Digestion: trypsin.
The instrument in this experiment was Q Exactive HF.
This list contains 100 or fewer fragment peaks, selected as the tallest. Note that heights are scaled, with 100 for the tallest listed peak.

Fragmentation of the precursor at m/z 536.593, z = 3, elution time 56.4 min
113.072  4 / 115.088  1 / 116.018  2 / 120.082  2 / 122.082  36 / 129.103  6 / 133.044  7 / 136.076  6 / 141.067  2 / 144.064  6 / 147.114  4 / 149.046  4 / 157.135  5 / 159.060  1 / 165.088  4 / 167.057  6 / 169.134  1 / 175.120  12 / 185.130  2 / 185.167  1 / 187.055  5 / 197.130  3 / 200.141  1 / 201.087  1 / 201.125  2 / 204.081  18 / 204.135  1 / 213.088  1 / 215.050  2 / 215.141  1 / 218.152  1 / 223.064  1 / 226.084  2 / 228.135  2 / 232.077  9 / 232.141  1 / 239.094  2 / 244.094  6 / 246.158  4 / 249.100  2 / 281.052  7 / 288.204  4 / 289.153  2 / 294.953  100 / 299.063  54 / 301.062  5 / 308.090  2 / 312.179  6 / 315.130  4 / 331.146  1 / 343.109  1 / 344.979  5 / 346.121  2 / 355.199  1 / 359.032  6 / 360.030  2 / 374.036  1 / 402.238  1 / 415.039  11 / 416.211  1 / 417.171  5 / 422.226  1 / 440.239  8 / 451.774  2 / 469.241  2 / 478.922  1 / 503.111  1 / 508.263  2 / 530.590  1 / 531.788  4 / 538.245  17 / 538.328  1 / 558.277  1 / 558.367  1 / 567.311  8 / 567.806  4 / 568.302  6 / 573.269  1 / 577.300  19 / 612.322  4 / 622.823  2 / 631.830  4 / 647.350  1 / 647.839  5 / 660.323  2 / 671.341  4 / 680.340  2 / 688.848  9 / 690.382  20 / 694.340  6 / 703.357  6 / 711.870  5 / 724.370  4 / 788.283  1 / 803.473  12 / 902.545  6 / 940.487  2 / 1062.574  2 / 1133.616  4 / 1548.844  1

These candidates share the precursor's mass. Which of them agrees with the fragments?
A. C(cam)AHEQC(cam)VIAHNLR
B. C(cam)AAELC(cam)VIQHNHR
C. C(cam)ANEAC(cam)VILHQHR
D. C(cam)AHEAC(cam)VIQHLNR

Pick C, C(cam)ANEAC(cam)VILHQHR.

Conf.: near certain, 99%
Fragment matches: 175.120 y1 +R | 312.179 y2 +H | 440.239 y3 +Q | 577.300 y4 +H | 289.153 y4(2+) | 690.382 y5 +L | 803.473 y6 +I | 402.238 y6(2+) | 902.545 y7 +V | 451.774 y7(2+) | 1062.574 y8 +C(cam) | 531.788 y8(2+) | 1133.616 y9 +A | 567.311 y9(2+) | 631.830 y10(2+) +E | 688.848 y11(2+) +N | 724.370 y12(2+) +A | 232.077 b2 +C(cam)A | 346.121 b3 +N | 422.226 y3-H2O | 622.823 y10-H2O(2+) | 680.340 y11-NH3(2+) | 788.283 b7-NH3 | 133.044 a1 | 204.081 a2 | 530.590 precursor-H2O(3+) | 315.130 int ANE | 331.146 int AC(cam)V